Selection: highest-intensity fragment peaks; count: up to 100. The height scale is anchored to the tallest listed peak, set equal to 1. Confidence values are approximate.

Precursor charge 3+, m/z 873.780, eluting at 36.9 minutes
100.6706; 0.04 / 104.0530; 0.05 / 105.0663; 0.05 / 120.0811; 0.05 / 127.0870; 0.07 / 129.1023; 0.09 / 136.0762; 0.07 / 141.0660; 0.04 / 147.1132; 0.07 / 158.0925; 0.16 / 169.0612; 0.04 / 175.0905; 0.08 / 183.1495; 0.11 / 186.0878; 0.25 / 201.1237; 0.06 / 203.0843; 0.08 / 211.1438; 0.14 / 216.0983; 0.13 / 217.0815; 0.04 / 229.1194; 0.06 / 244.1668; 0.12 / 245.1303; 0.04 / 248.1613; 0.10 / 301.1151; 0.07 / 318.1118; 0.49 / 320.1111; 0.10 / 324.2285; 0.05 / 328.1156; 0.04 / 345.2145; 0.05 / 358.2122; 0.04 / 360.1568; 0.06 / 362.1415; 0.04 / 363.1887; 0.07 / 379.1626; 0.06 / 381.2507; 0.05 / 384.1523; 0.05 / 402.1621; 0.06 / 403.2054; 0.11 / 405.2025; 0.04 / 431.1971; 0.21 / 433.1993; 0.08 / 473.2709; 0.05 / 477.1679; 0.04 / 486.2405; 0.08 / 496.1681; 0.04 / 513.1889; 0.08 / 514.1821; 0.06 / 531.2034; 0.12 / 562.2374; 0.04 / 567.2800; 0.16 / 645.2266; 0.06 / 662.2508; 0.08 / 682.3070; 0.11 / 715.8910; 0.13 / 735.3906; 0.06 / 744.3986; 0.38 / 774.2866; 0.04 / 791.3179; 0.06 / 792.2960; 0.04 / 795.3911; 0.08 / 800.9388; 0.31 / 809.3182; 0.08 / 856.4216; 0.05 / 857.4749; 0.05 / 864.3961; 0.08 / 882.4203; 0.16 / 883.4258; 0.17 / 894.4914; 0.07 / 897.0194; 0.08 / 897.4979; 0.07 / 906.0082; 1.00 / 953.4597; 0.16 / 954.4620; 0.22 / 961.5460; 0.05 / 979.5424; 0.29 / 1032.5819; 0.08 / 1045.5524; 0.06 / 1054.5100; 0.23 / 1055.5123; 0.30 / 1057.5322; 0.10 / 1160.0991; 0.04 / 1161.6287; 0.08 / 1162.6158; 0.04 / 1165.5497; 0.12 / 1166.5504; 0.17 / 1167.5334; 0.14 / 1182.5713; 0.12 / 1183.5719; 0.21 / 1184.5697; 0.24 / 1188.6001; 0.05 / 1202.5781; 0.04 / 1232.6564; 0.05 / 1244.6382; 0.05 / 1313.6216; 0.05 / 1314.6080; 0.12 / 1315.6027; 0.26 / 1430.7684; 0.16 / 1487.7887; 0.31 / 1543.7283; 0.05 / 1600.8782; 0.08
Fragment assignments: y17^2 = 906.01; y14^2 = 744.40; y14 = 1487.79; y15^2 = 800.94; y18^2 = 979.54; b2 = 186.09; y13 = 1430.77; a2 = 158.09; internal PI = 211.14; y13^2 = 715.89; b5 = 531.20; y2 = 244.17; internal PI-28 = 183.15; y1-18 = 129.10; b5-18 = 513.19; b6 = 662.25; y9 = 1032.58; y15 = 1600.88; b7 = 809.32; y10 = 1161.63; b3 = 301.12; y1 = 147.11; y17-17^2 = 897.50; b5-17 = 514.18; b4 = 402.16; b7-18 = 791.32; y14-18^2 = 735.39; b6-17 = 645.23; y4 = 473.27; y3 = 345.21; y16^2 = 857.47; y8 = 961.55; internal PII = 324.23; internal PIIG = 381.25; immonium F = 120.08; b4-18 = 384.15; b22^2 = 1188.60; y23-17^2 = 1244.64; y11 = 1232.66; immonium M = 104.05; internal DTEM = 477.17; y21^2 = 1160.10; internal FP = 245.13; b2-17 = 169.06; b7-17 = 792.30; internal DT = 217.08; internal TEM = 362.14; internal FPI = 358.21
Suggested sequence: NADTEMFPIIGPTAEANFKVQTPK
Estimated probability: 0.99
Molecular formula: C117H183N29O37S | Monoisotopic mass: 2618.3050 Da | Share of listed intensity explained: 48% | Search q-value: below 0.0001 | From protein: Aldose 1-epimerase (Celly_2206, F0RFQ2) | Residues: 39-62 | Taxon: Cellulophaga lytica | Observed mass: 2618.318 Da

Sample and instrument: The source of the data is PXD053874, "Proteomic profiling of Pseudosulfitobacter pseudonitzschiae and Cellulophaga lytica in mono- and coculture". Species listed for the study: Cellulophaga lytica and Pseudosulfitobacter pseudonitzschiae. Recorded for this sample: material: cells from agar colonies; medium: RMAR agar (1.2% agar). The enzyme used for digestion was trypsin. The peptide ions were fragmented by HCD; the mass spectrometer was Orbitrap Exploris 480.